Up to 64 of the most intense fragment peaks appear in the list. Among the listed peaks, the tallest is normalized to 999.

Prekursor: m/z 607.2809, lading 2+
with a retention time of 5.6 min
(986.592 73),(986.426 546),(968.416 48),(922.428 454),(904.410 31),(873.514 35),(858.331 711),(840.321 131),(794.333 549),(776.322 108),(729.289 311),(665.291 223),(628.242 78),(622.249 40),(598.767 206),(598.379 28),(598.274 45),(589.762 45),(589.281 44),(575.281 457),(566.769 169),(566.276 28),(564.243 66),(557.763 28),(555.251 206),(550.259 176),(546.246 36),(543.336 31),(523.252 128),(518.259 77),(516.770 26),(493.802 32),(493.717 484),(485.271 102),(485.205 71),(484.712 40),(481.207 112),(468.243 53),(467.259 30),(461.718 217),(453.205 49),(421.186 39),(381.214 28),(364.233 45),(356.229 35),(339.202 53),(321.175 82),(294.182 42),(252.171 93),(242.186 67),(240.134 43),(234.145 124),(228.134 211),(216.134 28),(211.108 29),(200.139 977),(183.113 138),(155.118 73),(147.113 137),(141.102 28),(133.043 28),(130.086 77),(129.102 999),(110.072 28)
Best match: NLKETM(ox)C(cam)SSK, probability 99%
Mods: oxidation on M6 and carbamidomethylation on C7
Chemical formula: C47H84N14O19S2
Monoisotopic mass: 1212.5479 Da
Mass error: -0.5 ppm
Share of listed intensity explained: 83%
Bond coverage: 9 of 9
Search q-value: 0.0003
From protein: Unconventional myosin-Ic (MYO1C, O00159)
Taxon: Homo sapiens
Neutral mass: 1212.547 Da
Residues whose order the peaks leave open: none
Assigned peaks: 147.113 y1+, 234.145 y2+, 321.175 y3+, 481.207 y4+, 628.242 y5+, 729.289 y6+, 858.331 y7+, 986.426 y8+, 493.717 y8++, 550.259 y9++, 228.134 b2+, 356.229 b3+, 485.271 b4+, 129.102 y1-H2O+, 130.086 y1-NH3+, 216.134 y2-H2O+, 564.243 y5-CH4SO+, 665.291 y6-CH4SO+, 794.333 y7-CH4SO+, 840.321 y7-H2O+, 922.428 y8-CH4SO+, 968.416 y8-H2O+, 461.718 y8-CH4SO++, 484.712 y8-H2O++, 485.205 y8-NH3++, 518.259 y9-CH4SO++, 211.108 b2-NH3+, 339.202 b3-NH3+, 467.259 b4-H2O+, 468.243 b4-NH3+, 200.139 a2+, 575.281 precursor-CH4SO++, 598.274 precursor-H2O++, 598.767 precursor-NH3++, 242.186 LK internal, 133.043 imm C(cam)

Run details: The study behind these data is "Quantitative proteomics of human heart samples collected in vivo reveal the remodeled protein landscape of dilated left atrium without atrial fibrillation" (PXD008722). This one is from Homo sapiens. Experimental condition: material: right atrium biopsy; clinical group: mitral valve regurgitation; fraction: 10. Proteolytic enzyme: trypsin. Instrument = Q Exactive; fragmentation = HCD.